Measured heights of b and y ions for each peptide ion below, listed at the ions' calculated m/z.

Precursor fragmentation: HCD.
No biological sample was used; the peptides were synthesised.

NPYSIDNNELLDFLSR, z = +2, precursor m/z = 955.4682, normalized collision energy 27
175.119  7 y1, 212.103  19 b2, 262.151  27 y2, 375.166  49 b3,
375.235  21 y3, 462.198  30 b4, 522.303  39 y4, 575.282  3 b5,
637.330  46 y5, 690.309  14 b6, 724.873  3 y12(2+), 750.414  36 y6,
768.389  4 y13(2+), 804.352  3 b7, 849.920  18 y14(2+), 863.499  32 y7,
898.447  71 y15(2+), 918.395  2 b8, 992.541  22 y8, 1047.438  5 b9,
1106.584  25 y9, 1160.522  5 b10, 1220.627  36 y10, 1273.606  3 b11,
1335.654  100 y11, 1388.633  5 b12, 1448.738  43 y12, 1535.770  87 y13,
1648.785  2 b14, 1698.833  15 y14

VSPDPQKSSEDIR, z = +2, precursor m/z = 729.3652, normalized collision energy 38
175.119  12 y1, 187.108  5 b2, 288.203  100 y2, 403.230  4 y3,
417.719  1 y7(2+), 481.749  3 y8(2+), 530.275  42 y9(2+), 532.273  1 y4,
587.789  4 y10(2+), 619.305  7 y5, 636.315  9 y11(2+), 679.831  7 y12(2+),
706.337  32 y6, 834.432  29 y7, 962.490  8 y8, 1059.543  42 y9,
1170.527  2 b11, 1174.570  4 y10, 1271.623  4 y11

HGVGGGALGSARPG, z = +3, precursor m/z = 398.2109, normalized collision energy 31
173.092  8 y2, 195.088  6 b2, 244.135  3 y5(2+), 294.156  3 b3,
329.193  5 y3, 351.178  2 b4, 400.230  16 y4, 408.199  3 b5,
465.220  28 b6, 487.262  21 y5, 536.258  73 b7, 544.284  100 y6,
649.342  2 b8, 657.368  6 y7

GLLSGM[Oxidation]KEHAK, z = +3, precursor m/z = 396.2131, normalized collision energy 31
147.113  37 y1, 171.113  29 b2, 218.150  19 y2, 284.197  3 b3,
355.209  13 y3, 380.195  8 y6(2+), 408.705  29 y7(2+), 452.221  100 y8(2+),
484.251  10 y4, 485.245  4 b9(2+), 508.763  68 y9(2+), 612.346  13 y5,
816.403  10 y7, 903.435  10 y8

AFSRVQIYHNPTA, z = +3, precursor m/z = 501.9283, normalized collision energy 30
219.113  26 b2, 231.627  3 b4(2+), 288.155  35 y3, 345.190  8 b6(2+),
401.732  3 b7(2+), 402.198  11 y4, 462.246  4 b4, 483.264  2 b8(2+),
539.257  3 y5, 551.793  32 b9(2+), 561.314  6 b5, 599.820  14 y10(2+),
608.815  100 b10(2+), 643.336  77 y11(2+), 657.341  12 b11(2+), 689.373  21 b6,
702.321  7 y6, 707.865  15 b12(2+), 716.870  21 y12(2+), 802.457  12 b7,
815.405  6 y7, 965.520  15 b8, 1102.579  4 b9

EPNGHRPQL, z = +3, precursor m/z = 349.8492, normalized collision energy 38
132.102  85 y1, 260.160  18 y2, 357.213  43 y3, 394.694  31 b7(2+),
513.314  100 y4, 650.373  31 y5, 691.327  23 b6, 707.395  57 y6,
821.438  57 y7

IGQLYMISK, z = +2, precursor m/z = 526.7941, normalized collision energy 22
147.113  8 y1, 171.113  34 b2, 234.145  35 y2, 299.171  83 b3,
321.170  2 y5(2+), 347.229  17 y3, 412.255  26 b4, 441.741  75 y7(2+),
470.252  7 y8(2+), 478.269  28 y4, 575.319  8 b5, 641.333  81 y5,
706.359  8 b6, 754.417  79 y6, 819.443  8 b7, 882.475  32 y7,
906.475  2 b8, 939.497  100 y8

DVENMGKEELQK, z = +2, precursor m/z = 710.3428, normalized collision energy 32
147.113  45 y1, 215.103  100 b2, 275.171  24 y2, 344.145  33 b3,
388.255  25 y3, 416.232  4 y7(2+), 458.188  39 b4, 481.752  10 y8(2+),
516.719  2 b9(2+), 517.298  24 y4, 538.774  33 y9(2+), 589.229  18 b5,
603.295  57 y10(2+), 646.250  2 b6, 646.341  37 y5, 652.829  18 y11(2+),
774.436  16 y6, 831.457  96 y7, 903.388  10 b8, 962.498  37 y8,
1032.430  20 b9, 1076.541  41 y9, 1145.514  10 b10, 1205.583  29 y10,
1273.573  6 b11

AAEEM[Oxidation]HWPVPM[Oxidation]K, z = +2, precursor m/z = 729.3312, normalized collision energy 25
143.081  3 b2, 147.113  4 y1, 272.124  2 b3, 294.148  4 y2,
391.201  100 y3, 401.167  2 b4, 490.269  2 y4, 529.252  2 y8(2+),
534.234  1 b9(2+), 548.202  2 b5, 582.761  1 b10(2+), 587.322  21 y5,
593.773  5 y9(2+), 656.278  1 b11(2+), 658.294  7 y10(2+), 685.261  10 b6,
693.813  3 y11(2+), 773.401  11 y6, 871.340  30 b7, 910.460  5 y7,
968.393  3 b8, 1057.496  3 y8, 1067.462  67 b9, 1311.550  2 b11

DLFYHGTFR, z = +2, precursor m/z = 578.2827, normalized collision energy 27
175.119  7 y1, 229.118  45 b2, 309.161  37 y5(2+), 322.187  3 y2,
376.187  42 b3, 390.693  41 y6(2+), 423.235  4 y3, 464.227  100 y7(2+),
480.257  61 y4, 520.769  34 y8(2+), 539.250  4 b4, 617.315  82 y5,
676.309  10 b5, 733.330  2 b6, 780.379  52 y6, 834.378  1 b7,
927.447  28 y7, 981.446  1 b8